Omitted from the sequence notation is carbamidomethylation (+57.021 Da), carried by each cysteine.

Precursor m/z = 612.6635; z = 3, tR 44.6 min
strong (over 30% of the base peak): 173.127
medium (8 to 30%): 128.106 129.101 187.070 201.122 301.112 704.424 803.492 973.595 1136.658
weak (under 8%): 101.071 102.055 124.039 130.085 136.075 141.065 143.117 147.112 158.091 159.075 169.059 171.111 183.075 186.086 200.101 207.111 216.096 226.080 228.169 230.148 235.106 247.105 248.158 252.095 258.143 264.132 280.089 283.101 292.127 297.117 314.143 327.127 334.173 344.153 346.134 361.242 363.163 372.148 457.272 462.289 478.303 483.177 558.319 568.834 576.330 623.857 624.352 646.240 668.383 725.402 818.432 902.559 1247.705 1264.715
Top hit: SLGENAQYAVVKNTLTK
Estimated probability: 0.99
Mods: none
Molecular formula: C80H134N22O27
Calculated mass: 1834.9789 Da
Intensity explained: 87%
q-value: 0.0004
Species: Streptomyces coelicolor
Stretches of unproven order: S1-L2
Peaks accounted for: 147.112 = y1+, 248.158 = y2+, 361.242 = y3+, 462.289 = y4+, 576.330 = y5+, 704.424 = y6+, 803.492 = y7+, 902.559 = y8+, 973.595 = y9+, 1136.658 = y10+, 568.834 = y10++, 1264.715 = y11+, 668.383 = y12++, 725.402 = y13++, 818.432 = y15++, 201.122 = b2+, 258.143 = b3+, 129.101 = y1-H2O+, 130.085 = y1-NH3+, 558.319 = y5-H2O+, 623.857 = y11-H2O++, 624.352 = y11-NH3++, 173.127 = a2+, 230.148 = a3+, 143.117 = internal LG-CO, 158.091 = internal NA-CO, 159.075 = internal GE-CO, 169.059 = internal GE-H2O, 171.111 = internal LG, 186.086 = internal NA, 187.070 = internal GE, 200.101 = internal AQ, 207.111 = internal YA-CO, 216.096 = internal NT, 228.169 = internal VK, 235.106 = internal YA, 264.132 = internal QY-CO, 283.101 = internal GEN-H2O, 292.127 = internal QY, 301.112 = internal GEN, 314.143 = internal NAQ, 334.173 = internal YAV, 363.163 = internal AQY, 372.148 = internal GENA, 457.272 = internal KNTL, 101.071 = imm Q, 102.055 = imm E, 136.075 = imm Y

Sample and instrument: Taxon: Streptomyces coelicolor A3(2). Sample details: strain: A3(2); material: 70S ribosome fraction; genotype: wblC deletion mutant; treatment: tetracycline; dose: 0.25 µg/ml; time: 2 h. Digestion: trypsin. Mass spectrometer: Q Exactive. Fragmentation method: HCD.